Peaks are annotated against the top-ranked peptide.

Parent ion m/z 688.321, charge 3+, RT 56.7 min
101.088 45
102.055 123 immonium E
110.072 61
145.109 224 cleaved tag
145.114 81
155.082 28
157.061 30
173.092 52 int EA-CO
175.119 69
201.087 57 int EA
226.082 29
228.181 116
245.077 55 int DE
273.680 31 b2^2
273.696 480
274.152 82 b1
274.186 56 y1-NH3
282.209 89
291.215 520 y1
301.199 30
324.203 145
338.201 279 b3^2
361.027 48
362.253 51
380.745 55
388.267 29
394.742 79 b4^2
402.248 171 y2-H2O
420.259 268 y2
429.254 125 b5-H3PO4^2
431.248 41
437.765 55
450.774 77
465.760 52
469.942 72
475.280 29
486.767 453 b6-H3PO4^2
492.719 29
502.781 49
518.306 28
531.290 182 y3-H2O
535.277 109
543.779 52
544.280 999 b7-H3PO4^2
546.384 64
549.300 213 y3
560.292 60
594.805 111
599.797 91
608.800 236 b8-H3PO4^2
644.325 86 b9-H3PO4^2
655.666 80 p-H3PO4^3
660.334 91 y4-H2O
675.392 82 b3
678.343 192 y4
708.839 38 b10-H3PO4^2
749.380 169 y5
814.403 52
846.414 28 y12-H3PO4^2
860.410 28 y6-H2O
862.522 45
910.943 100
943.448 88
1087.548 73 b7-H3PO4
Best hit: [iTRAQ4plex]-EK[iTRAQ4plex]EIS[Phospho]DDEAEEEK[iTRAQ4plex] - 99%
Modified residues: an iTRAQ 4-plex tag on the N-terminus, an iTRAQ 4-plex tag on K2, phosphorylation on S5 and an iTRAQ 4-plex tag on K13; Calculated mass: 2061.9357 Da; Share of listed intensity explained: 66%; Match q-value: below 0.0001; Source protein: Heat shock protein HSP 90-beta (Hsp90ab1, P11499); Location: 222-234; Protein's organism: Mus musculus; Observed mass: 2061.941 Da

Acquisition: Sample: Mus musculus. Sample conditions: material: primary astrocytes; extract: singly phosphorylated peptides; fraction: 2. The proteins had been digested by trypsin. Instrument: Q Exactive.